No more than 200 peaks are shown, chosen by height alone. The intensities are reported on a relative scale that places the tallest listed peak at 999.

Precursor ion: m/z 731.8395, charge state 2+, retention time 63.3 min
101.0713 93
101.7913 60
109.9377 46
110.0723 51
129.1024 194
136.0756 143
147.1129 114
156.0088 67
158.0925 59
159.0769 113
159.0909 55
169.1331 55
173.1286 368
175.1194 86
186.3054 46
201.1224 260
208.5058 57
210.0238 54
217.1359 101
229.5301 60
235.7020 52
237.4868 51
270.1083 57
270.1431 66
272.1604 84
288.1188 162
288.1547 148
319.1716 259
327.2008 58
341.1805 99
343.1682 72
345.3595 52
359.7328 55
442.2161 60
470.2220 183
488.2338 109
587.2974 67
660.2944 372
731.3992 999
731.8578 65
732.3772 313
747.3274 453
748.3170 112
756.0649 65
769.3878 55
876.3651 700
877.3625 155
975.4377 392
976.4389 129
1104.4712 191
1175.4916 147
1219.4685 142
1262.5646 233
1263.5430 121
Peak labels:
y1 +R: 175.12
y3 +GS: 319.17
y6 +PED: 660.29
y7 +S: 747.33
y8 +E: 876.37
y9 +V: 975.44
y10 +E: 1104.47
y12 +SA: 1262.56
b2 +SL: 201.12
b3 +S: 288.15
b5 +AE: 488.23
b6 +V: 587.30
y1-NH3: 158.09
b3-H2O: 270.14
b4-H2O: 341.18
b5-H2O: 470.22
a2: 173.13
internal SA: 159.08
internal SAE-H2O: 270.11
internal LSA: 272.16
internal SAE: 288.12
y8 13C: 877.36
y9 13C: 976.44
Suggested sequence: SLSAEVESPEDGSR (prob. 0.99)
Modifications: none | Chemical formula: C58H95N17O27 | Calculated mass: 1461.6583 Da | Share of listed intensity explained: 57% | Bonds covered: 9 of 13 | Measured neutral mass: 1461.664 Da | Order not shown by the fragments: S1-L2, P9-D11, G12-S13

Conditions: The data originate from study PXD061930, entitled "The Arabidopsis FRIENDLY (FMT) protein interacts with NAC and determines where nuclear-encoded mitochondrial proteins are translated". Biological source: Arabidopsis thaliana. Digestion of the proteins employed trypsin. The spectra were recorded on Q Exactive Plus.